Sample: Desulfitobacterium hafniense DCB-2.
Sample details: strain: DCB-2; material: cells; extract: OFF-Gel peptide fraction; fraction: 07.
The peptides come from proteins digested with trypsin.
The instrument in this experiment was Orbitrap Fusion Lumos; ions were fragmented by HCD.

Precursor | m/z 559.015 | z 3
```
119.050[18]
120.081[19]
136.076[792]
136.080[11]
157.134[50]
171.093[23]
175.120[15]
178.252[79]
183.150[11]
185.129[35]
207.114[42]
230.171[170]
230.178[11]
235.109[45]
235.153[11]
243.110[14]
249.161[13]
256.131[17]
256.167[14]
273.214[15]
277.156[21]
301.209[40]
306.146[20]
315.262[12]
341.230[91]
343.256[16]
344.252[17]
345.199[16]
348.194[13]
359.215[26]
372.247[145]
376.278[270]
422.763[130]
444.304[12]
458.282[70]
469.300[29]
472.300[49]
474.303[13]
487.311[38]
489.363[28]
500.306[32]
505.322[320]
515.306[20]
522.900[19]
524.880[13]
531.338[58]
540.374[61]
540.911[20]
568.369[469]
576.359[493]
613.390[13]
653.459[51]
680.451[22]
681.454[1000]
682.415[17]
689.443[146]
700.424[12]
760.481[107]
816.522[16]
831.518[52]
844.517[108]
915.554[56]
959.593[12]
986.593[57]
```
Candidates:
* [+229.1629]-AAPVLYAALAEK[+229.1629] (99%)
Calculated mass: 1674.0122 Da
Explained intensity: 83%
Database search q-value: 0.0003
Neutral mass: 1674.023 Da
Peak assignments:
  376.278 y1
  505.322 y2
  576.359 y3
  689.443 y4
  760.481 y5
  831.518 y6
  301.209 b1
  372.247 b2
  469.300 b3
  568.369 b4
  681.454 b5
  844.517 b6
  915.554 b7
  986.593 b8
  487.311 y2-H2O
  273.214 a1
  344.252 a2
  540.374 a4
  653.459 a5
  816.522 a6
  157.134 internal AL-CO
  185.129 internal AL
  207.114 internal YA-CO
  235.109 internal YA
  249.161 internal LY-CO
  256.167 internal AAL
  277.156 internal LY
  306.146 internal YAA
  348.194 internal LYA
  136.076 immonium Y
  230.171 cleaved tag